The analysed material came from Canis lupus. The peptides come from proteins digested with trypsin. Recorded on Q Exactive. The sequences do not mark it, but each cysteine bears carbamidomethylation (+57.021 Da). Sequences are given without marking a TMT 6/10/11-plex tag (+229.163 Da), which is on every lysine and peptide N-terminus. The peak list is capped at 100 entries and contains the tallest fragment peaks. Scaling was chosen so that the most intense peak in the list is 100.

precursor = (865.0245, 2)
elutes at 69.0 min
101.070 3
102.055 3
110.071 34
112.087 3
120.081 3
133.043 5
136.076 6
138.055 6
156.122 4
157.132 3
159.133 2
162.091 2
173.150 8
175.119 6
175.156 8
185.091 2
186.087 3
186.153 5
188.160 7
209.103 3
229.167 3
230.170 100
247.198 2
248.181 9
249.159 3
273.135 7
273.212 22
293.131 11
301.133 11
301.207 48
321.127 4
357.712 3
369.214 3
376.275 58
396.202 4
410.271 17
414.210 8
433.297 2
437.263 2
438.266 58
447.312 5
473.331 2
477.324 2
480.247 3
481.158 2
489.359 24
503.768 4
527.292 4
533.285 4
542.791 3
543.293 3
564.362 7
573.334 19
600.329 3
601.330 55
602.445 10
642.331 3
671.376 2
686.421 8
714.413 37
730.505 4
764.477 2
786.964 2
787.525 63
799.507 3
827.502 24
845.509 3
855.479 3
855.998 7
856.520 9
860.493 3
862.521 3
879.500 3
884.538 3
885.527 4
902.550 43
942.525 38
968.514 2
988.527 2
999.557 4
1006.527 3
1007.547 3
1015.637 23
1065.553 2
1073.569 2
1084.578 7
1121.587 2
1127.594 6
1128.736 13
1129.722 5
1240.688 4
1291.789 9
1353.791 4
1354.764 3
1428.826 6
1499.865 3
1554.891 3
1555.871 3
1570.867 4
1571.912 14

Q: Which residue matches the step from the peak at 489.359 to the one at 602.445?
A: That is a gap of 113.086, so it matches leucine or isoleucine (L/I) (residue mass 113.084).

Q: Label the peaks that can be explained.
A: y1 (376.275); y2 (489.359); y3 (602.445); y4 (730.505); y5 (787.525); y6 (902.550); y7 (1015.637); y9 (1291.789); b1 (301.207); b2 (438.266); b3 (601.330); b4 (714.413); b5 (827.502); b6 (942.525); b8 (1127.594); b9 (1240.688); y6-17 (885.527); a1 (273.212); a2 (410.271); a3 (573.334); a4 (686.421); a5 (799.507); prec-17(2+) (856.520); internal GQ (186.087); imm. Q (101.070); imm. H (110.071); imm. Y (136.076); cleaved tag (230.170)

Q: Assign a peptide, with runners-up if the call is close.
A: {"AHYILN[Deamidated]GQILK": 0.99}